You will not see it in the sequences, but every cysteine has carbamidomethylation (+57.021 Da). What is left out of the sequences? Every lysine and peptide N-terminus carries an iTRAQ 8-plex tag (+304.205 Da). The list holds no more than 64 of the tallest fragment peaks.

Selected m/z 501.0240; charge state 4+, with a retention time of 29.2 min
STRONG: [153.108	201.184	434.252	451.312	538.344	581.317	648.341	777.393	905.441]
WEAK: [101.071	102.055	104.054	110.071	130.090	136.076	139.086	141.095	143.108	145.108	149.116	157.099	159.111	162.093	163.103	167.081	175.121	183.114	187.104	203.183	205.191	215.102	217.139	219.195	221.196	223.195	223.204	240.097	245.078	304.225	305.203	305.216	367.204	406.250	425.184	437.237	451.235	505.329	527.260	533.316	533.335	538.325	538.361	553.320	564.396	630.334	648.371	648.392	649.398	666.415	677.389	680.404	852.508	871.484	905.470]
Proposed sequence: EVDEQMLSVQSK (99%)
Modified residues: only the fixed ones
Calculated mass: 2000.0710 Da
Intensity explained: 42%
Backbone bonds with an ion: 9 of 11
Protein: Tubulin beta 4A class IVa (TUBB4A, A0ABI8ASP1)
Protein positions: 485-496
Taxon: Felis catus
Observed mass: 2000.067 Da
Residues whose order the peaks leave open: M6-L7, S8-V9
Peak identities: 101.071 imm. Q, 102.055 imm. E, 104.054 imm. M, 406.250 a1, 434.252 b1, 451.312 y1, 505.329 a2, 533.316 b2, 538.344 y2, 630.334 b3-H2O, 648.341 b3, 648.392 y3-H2O, 666.415 y3, 777.393 b4, 852.508 y5, 905.441 b5

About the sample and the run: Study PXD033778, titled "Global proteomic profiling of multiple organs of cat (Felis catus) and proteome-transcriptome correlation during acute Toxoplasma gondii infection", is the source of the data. Sample source (organism): Felis catus. Peptides were generated by digestion with trypsin. Instrument of acquisition: TripleTOF 5600.